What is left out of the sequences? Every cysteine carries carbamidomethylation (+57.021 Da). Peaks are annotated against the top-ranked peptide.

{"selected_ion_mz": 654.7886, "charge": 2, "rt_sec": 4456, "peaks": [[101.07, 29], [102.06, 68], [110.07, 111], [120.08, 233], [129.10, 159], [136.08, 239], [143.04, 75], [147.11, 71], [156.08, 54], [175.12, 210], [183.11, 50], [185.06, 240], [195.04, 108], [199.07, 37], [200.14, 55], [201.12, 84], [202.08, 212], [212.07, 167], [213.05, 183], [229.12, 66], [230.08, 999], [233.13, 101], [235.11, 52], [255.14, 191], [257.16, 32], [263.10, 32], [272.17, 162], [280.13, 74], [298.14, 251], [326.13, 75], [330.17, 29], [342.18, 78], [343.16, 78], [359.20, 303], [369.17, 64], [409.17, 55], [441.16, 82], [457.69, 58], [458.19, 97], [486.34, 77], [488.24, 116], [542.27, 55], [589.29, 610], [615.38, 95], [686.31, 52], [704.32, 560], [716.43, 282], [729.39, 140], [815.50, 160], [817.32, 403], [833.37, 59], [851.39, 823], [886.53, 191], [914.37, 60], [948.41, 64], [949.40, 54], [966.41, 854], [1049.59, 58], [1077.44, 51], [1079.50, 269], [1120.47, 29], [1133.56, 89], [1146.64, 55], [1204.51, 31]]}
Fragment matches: 175.12 y1, 272.17 y2, 359.20 y3, 488.24 y4, 589.29 y5, 704.32 y6, 851.39 y7, 966.41 y8, 1079.50 y9, 230.08 b2, 343.16 b3, 458.19 b4, 255.14 y2-17, 342.18 y3-17, 686.31 y6-18, 833.37 y7-18, 948.41 y8-18, 212.07 b2-18, 213.05 b2-17, 326.13 b3-17, 441.16 b4-17, 202.08 a2, 201.12 int. LD-28, 229.12 int. LD, 235.11 int. DF-28, 263.10 int. DF, 102.06 immonium E, 120.08 immonium F
Peptide call: DNLDFDTESPR (confident)
Modified residues: none; Monoisotopic mass: 1307.5630 Da; Error: -0.2 ppm; Backbone bonds with an ion: 9 of 10; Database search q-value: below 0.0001; Observed mass: 1307.563 Da; Residues whose order the peaks leave open: D1-N2
Further peaks fit a co-eluting peptide: RPSSNCDPYAVTEVIVR (3+, m/z 655.00): 486.34 y4, 542.27 b5, 615.38 y5, 716.43 y6, 815.50 y7, 817.32 b7, 886.53 y8, 914.37 b8, 1049.59 y9, 1077.44 b9

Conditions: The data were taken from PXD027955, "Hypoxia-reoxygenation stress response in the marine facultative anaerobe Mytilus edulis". Organism(s): Mytilus edulis. The peptides come from proteins digested with trypsin. Instrument | Q Exactive.